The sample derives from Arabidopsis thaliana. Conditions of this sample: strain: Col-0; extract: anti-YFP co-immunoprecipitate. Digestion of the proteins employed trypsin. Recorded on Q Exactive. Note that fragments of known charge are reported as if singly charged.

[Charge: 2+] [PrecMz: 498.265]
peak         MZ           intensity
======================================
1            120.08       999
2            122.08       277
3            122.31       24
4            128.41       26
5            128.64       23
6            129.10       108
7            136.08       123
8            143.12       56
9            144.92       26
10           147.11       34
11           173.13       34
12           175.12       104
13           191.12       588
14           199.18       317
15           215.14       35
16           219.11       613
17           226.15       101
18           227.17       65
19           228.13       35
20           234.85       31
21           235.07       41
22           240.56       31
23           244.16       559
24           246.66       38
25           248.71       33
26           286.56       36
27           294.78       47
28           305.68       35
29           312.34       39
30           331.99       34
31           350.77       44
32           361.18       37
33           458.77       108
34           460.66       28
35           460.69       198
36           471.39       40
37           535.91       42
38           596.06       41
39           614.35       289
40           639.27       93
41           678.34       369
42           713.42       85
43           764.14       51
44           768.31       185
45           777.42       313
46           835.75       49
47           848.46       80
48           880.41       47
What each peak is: 120.08 is imm(F), 129.10 is y1-18, 147.11 is y1, 191.12 is a2, 219.11 is b2, 226.15 is y2-18, 235.07 is internal-SM[Oxidation], 244.16 is y2, 614.35 is y6-64, 678.34 is y6, 713.42 is y7-64, 777.42 is y7, 848.46 is y8
Sequence: FAVSM[Oxidation]SIPK (firm)
Elemental formula: C45H74N10O13S | Share of listed intensity explained: 63%